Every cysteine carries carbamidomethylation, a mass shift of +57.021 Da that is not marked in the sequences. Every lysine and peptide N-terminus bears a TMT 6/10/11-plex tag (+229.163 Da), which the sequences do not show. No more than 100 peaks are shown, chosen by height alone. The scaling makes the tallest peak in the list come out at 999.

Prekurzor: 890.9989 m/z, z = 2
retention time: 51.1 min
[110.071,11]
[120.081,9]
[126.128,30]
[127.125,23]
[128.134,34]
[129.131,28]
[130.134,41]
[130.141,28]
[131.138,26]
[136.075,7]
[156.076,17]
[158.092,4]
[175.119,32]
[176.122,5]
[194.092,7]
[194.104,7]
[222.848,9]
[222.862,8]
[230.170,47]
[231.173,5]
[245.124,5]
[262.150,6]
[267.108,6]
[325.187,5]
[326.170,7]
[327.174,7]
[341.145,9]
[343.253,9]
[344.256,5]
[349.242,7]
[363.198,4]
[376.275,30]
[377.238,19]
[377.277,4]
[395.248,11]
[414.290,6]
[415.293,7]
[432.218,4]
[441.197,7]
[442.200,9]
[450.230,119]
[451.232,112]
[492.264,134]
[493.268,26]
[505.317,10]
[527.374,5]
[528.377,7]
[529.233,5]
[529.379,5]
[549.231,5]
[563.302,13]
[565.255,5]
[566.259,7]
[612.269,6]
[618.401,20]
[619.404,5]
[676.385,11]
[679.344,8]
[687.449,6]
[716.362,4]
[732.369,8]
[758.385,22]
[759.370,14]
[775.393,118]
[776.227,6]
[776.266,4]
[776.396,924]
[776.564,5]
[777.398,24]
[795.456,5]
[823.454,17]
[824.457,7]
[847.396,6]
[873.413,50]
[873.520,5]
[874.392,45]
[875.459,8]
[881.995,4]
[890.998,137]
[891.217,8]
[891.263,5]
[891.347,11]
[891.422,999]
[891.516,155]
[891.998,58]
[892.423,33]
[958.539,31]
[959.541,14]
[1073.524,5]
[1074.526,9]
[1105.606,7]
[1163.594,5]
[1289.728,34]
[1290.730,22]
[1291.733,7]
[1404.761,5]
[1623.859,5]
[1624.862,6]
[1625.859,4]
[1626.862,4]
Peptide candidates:
* FN(+0.98)ALFPGADIEK, 0.99
Calculated monoisotopic mass: 1779.9813 Da; Precursor error: +1.1 ppm; Intensity explained: 22%; Bonds covered: 8 of 11; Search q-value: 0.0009
Fragment annotation: 891.00 is precursor^2 | 492.26 is b(2) | 230.17 is whole tag | 130.13 is reporter | 1289.73 is y(10) | 128.13 is reporter | 958.54 is y(7) | 376.28 is y(1) | 126.13 is reporter | 130.14 is reporter | 129.13 is reporter | 131.14 is reporter | 493.27 is b(2) M+1 | 127.13 is reporter | 1290.73 is y(10) M+1 | 618.40 is y(3) | 377.24 is b(1) | 823.45 is b(5) | 959.54 is y(7) M+1 | 563.30 is b(3) | 676.39 is b(4) | 505.32 is y(2) | 120.08 is immonium F | 1291.73 is y(10) M+2 | 824.46 is b(5) M+1 | 1105.61 is y(8) | 349.24 is a(1) | 619.40 is y(3) M+1 | 795.46 is a(5) | 1163.59 is b(9) | 1404.76 is y(11) | 231.17 is whole tag M+1 | 882.00 is precursor-H2O^2 | 377.28 is y(1) M+1

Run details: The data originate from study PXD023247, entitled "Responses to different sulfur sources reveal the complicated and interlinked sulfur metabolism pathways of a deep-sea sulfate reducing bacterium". Sample organism: Oceanidesulfovibrio marinus. Sample conditions: run type: fraction series; strain: CS1; material: cells. The digesting enzyme was trypsin. How were the spectra acquired? On Q Exactive Plus, using HCD.